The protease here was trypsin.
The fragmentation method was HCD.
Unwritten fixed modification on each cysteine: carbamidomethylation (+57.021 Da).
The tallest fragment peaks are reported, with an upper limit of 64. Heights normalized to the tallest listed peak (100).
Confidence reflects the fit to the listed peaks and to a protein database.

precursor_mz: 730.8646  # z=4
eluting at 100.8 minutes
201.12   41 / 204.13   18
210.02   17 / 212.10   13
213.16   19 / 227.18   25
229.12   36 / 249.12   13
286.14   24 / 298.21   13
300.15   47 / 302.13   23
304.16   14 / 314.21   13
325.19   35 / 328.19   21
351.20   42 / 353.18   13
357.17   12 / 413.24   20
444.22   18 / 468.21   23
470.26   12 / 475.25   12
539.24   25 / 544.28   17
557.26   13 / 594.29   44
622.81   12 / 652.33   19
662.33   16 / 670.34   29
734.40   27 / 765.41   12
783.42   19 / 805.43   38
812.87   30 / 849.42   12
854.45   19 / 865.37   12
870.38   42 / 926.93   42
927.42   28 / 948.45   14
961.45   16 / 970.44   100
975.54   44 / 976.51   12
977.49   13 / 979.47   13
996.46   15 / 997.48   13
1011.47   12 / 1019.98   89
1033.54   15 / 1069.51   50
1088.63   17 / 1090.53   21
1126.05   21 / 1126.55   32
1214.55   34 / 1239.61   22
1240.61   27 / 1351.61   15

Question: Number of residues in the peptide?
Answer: 27 residues in total.

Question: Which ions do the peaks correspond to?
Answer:
mz,ion
204.13,y(2)
351.20,y(3)
948.45,y(8)
1214.55,y(10)
1351.61,y(11)
812.87,y(14)(2+)
870.38,y(15)(2+)
926.93,y(16)(2+)
970.44,y(17)(2+)
1019.98,y(18)(2+)
1069.51,y(19)(2+)
1126.05,y(20)(2+)
557.26,b(6)
670.34,b(7)
783.42,b(8)
1011.47,y(18)-NH3(2+)
353.18,b(4)-H2O
468.21,b(5)-H2O
652.33,b(7)-H2O
765.41,b(8)-H2O
201.12,int(SL)
213.16,int(LV)
227.18,int(LL)
229.12,int(LD)
286.14,int(GLD)
298.21,int(ALL)
300.15,int(LDA)
357.17,int(AGLD)
413.24,int(LDAL)
1126.55,y(20)(2+)+i

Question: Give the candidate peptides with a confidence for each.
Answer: EAGLDALLVVSLN[Deamidated]TTAHHEFSSFEFGK
Estimated probability: 0.99

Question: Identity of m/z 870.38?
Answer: m/z 870.38 is labelled y(15)(2+), which refers to the last 15 residues (NTTAHHEFSSFEFGK), charge 2+.